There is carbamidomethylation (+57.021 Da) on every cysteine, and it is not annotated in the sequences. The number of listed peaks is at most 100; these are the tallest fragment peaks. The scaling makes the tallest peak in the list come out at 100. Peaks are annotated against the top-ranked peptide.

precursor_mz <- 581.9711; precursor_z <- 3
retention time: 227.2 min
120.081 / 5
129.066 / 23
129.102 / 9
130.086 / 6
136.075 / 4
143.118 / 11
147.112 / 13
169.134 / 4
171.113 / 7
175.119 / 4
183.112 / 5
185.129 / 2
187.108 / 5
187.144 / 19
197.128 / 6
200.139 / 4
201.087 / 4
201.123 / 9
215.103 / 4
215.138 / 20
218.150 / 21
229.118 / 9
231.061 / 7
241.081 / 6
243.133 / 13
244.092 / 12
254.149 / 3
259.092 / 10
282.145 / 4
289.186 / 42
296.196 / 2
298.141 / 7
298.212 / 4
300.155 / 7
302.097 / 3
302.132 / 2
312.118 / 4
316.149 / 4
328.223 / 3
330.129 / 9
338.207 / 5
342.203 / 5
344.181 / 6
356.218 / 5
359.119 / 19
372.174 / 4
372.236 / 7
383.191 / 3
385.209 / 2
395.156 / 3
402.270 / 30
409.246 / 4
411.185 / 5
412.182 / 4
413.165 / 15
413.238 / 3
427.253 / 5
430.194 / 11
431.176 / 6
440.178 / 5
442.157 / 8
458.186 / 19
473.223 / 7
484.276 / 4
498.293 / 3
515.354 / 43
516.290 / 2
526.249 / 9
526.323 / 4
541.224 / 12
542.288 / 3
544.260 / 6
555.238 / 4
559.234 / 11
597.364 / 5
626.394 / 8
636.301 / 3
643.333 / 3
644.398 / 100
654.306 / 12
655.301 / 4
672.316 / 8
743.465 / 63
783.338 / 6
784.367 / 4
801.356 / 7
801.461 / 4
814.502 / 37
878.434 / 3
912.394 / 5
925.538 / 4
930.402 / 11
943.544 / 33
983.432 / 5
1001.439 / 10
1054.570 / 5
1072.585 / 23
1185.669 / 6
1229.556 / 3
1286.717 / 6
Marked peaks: {"y1": 147.112, "y2": 218.150, "y3": 289.186, "y4": 402.270, "y5": 515.354, "y6": 644.398, "y7": 743.465, "y7²⁺": 372.236, "y8": 814.502, "y9": 943.544, "y10": 1072.585, "y11": 1185.669, "y12": 1286.717, "b2": 129.066, "b3": 244.092, "b4": 359.119, "b5": 458.186, "b6": 559.234, "b7": 672.316, "b8": 801.356, "b9": 930.402, "b10": 1001.439, "b12": 1229.556, "y1-H2O": 129.102, "y1-NH3": 130.086, "y2-H2O": 200.139, "y2-NH3": 201.123, "y9-H2O": 925.538, "y10-H2O": 1054.570, "b5-H2O": 440.178, "b6-H2O": 541.224, "b7-H2O": 654.306, "b9-H2O": 912.394, "b10-H2O": 983.432, "a5": 430.194, "internal AV-CO": 143.118, "internal AV": 171.113, "internal LA": 185.129, "internal DV-CO": 187.108, "internal TL-CO": 187.144, "internal TL-H2O": 197.128, "internal EA": 201.087, "internal DV": 215.103, "internal TL": 215.138, "internal VE": 229.118, "internal DD": 231.061, "internal EE-H2O": 241.081, "internal LE": 243.133, "internal EE": 259.092, "internal EAV-H2O": 282.145, "internal DVT-H2O": 298.141, "internal LLA": 298.212, "internal EAV": 300.155, "internal ADD": 302.097, "internal DVT": 316.149, "internal DDV": 330.129, "internal ELL-H2O": 338.207, "internal VEL": 342.203, "internal TLE": 344.181, "internal ELL": 356.218, "internal LEE": 372.174, "internal AVEL": 413.238, "internal ELLA": 427.253, "internal DDVT": 431.176, "internal TLEE": 473.223}
First choice: GADDVTLEEAVELLAAK
Est. probability: 99%
PTMs: none
Molecular formula: C75H126N18O29
Monoisotopic mass: 1742.8938 Da
Mass error: -1.3 ppm
Share of listed intensity explained: 85%
Cleavages seen: 15 of 16
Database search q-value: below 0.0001

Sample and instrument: Conditions of this sample: organism: Synechococcus; treatment: uninfected. Digest: trypsin. These are HCD spectra acquired on Q Exactive.